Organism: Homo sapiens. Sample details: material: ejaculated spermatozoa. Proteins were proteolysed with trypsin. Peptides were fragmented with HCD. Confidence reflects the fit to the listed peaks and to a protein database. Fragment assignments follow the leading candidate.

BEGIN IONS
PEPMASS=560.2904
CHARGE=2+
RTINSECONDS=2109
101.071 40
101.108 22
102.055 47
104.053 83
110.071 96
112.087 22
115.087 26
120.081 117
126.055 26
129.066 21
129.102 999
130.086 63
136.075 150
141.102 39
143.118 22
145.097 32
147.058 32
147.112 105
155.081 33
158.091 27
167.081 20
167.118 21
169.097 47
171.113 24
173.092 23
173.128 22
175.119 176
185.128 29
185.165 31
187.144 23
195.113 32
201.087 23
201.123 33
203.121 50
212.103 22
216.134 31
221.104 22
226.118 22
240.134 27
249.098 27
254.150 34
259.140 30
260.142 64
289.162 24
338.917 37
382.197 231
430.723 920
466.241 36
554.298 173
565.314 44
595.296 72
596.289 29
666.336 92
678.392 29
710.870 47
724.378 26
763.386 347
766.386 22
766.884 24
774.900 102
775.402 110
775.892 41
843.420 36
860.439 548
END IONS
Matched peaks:
m/z 175.119: y1+
m/z 595.296: y4+
m/z 666.336: y5+
m/z 763.386: y6+
m/z 382.197: y6++
m/z 860.439: y7+
m/z 430.723: y7++
m/z 260.142: b2+
m/z 158.091: y1-NH3+
m/z 843.420: y7-NH3+
m/z 141.102: internal PA-CO
m/z 167.118: internal PP-CO
m/z 169.097: internal PA
m/z 195.113: internal PP
m/z 101.108: immonium K
m/z 104.053: immonium M
m/z 112.087: immonium R-NH3
m/z 136.075: immonium Y
Best match: MKPPAWYAR (98%)
Calculated mass: 1118.5695 Da
Error: -2.9 ppm
Cleavages seen: 5 of 8
Protein match: Tektin-like protein 1 (TEKTL1, Q8IYK2)
Residues: 100-108
Species: Homo sapiens
Neutral mass: 1118.566 Da
Order not fixed by the main ion series: M1-K2, W6-A8